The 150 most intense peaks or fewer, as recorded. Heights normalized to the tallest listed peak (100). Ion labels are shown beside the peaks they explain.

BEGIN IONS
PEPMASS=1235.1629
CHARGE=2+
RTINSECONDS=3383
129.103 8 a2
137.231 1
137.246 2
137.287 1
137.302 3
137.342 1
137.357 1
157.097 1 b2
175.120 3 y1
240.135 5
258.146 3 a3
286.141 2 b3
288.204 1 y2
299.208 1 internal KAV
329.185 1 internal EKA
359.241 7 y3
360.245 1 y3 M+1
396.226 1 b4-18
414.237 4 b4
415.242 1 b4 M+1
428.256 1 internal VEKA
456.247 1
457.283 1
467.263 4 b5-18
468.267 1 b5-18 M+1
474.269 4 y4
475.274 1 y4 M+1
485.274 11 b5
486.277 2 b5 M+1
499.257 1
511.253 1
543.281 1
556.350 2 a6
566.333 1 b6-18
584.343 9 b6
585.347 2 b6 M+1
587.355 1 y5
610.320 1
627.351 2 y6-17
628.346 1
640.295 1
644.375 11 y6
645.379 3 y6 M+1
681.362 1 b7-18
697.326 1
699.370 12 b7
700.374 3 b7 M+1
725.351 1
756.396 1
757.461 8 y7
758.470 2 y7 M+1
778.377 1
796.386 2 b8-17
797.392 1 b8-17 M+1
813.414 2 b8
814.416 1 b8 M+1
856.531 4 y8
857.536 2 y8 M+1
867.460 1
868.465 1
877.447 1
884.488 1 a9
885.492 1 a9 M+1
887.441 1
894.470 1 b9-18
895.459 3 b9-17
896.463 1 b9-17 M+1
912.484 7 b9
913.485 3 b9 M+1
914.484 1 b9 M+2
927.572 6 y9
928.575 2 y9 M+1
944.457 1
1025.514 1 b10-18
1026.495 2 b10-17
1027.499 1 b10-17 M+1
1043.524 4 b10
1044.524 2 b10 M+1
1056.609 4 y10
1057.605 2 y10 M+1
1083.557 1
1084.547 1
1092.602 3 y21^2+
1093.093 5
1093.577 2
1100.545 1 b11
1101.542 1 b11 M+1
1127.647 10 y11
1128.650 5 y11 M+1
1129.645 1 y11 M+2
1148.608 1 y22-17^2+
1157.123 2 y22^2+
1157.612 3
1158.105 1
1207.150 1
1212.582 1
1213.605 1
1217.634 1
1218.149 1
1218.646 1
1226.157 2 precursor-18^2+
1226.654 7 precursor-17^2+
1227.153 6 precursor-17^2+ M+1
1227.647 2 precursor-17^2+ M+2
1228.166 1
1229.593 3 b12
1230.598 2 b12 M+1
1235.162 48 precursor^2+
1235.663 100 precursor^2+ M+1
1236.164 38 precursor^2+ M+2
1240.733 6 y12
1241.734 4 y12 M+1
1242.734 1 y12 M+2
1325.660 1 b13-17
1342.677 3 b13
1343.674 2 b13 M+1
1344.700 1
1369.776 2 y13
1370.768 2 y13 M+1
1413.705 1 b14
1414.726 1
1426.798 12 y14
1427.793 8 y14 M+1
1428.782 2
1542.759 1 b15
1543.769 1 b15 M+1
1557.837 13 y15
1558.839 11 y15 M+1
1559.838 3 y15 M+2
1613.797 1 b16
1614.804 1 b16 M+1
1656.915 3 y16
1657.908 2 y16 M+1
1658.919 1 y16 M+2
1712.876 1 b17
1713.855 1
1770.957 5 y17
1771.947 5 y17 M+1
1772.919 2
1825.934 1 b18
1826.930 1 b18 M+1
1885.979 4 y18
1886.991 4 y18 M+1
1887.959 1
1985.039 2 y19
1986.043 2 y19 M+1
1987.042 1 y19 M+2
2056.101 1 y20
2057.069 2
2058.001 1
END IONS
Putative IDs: {"GVEKAVDNVMGEIAEAVIGLDALR": 0.99}
Formula: C106H181N29O36S; Bond coverage: 22 of 23; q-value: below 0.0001; Protein: Enolase (eno, Q72F92); Location: 63-86; Taxon: Nitratidesulfovibrio vulgaris; Residues the ladder does not order: G1-V2

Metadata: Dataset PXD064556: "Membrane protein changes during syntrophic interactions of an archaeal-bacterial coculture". Species in the dataset: Nitratidesulfovibrio vulgaris str. Hildenborough and Methanococcus maripaludis S2. Recorded for this sample: material: whole cells; medium: CCMA medium, anaerobic, 37 °C; time: stationary phase. The digestion used trypsin. Instrument: Orbitrap Exploris 480, HCD.